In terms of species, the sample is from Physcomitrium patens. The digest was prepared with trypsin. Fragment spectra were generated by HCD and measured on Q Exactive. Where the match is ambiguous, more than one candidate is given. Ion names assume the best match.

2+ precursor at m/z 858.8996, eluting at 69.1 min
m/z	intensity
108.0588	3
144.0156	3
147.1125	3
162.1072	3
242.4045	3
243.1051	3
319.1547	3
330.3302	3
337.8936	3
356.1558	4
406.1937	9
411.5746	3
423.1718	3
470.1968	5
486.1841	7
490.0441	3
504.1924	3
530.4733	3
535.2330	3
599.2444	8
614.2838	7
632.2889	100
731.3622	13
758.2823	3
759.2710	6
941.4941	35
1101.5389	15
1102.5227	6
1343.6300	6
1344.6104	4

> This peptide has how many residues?
Its length is 17 residues.

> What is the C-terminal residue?
Lysine, i.e. K.

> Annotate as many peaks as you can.
147.1125 = y1 +K, 406.1937 = y4 +GSD, 535.2330 = y5 +E, 632.2889 = y6 +P, 731.3622 = y7 +V, 941.4941 = y9 +PI, 1101.5389 = y10 +C[Carbamidomethyl], 1343.6300 = y12 +NQ, 614.2838 = y6-18, 356.1558 = b5-18, 470.1968 = b6-18, 599.2444 = b7-17, 758.2823 = b8-18, 759.2710 = b8-17, 486.1841 = int(PEGSD)

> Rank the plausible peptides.
GSGTANQC[Carbamidomethyl]PIVPEGSDK
Match probability: 0.99

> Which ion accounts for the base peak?
For m/z 632.2889, the assignment is y6: the last 6 residues (PEGSDK), charge 1+.

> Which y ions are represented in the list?
y1, y4, y5, y6, y7, y9, y10 and y12.

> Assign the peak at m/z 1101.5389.
Ion y10 is the peak at m/z 1101.5389: the last 10 residues (CPIVPEGSDK), charge 1+.